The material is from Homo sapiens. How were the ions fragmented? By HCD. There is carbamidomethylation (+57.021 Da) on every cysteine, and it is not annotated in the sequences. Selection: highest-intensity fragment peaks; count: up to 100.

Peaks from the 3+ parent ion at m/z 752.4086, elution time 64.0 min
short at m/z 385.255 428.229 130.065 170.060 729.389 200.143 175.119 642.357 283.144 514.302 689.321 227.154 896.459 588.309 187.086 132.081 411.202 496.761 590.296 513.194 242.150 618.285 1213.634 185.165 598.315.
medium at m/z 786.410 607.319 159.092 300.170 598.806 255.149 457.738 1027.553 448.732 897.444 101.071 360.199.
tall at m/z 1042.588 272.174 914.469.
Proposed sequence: FSPKDVLVRWLQGSQELPR
Confidence: 90%
Could also be: none in contention
Modified residues: none | Error: -8.1 ppm | Intensity explained: 60% | Bonds covered: 10 of 18 | Residues the ladder does not order: F1-R9
Identified fragments: 101.071 (immonium Q) | 159.092 (immonium W) | 175.119 (y1+) | 242.150 (LQ internal) | 272.174 (y2+) | 300.170 (WL internal) | 385.255 (y3+) | 428.229 (WLQ internal) | 448.732 (y8-H2O++) | 457.738 (y8++) | 514.302 (y4+) | 598.315 (y10-H2O++) | 598.806 (y10-NH3++) | 607.319 (y10++) | 642.357 (y5+) | 729.389 (y6+) | 786.410 (y7+) | 896.459 (y8-H2O+) | 897.444 (y8-NH3+) | 914.469 (y8+) | 1027.553 (y9+) | 1213.634 (y10+)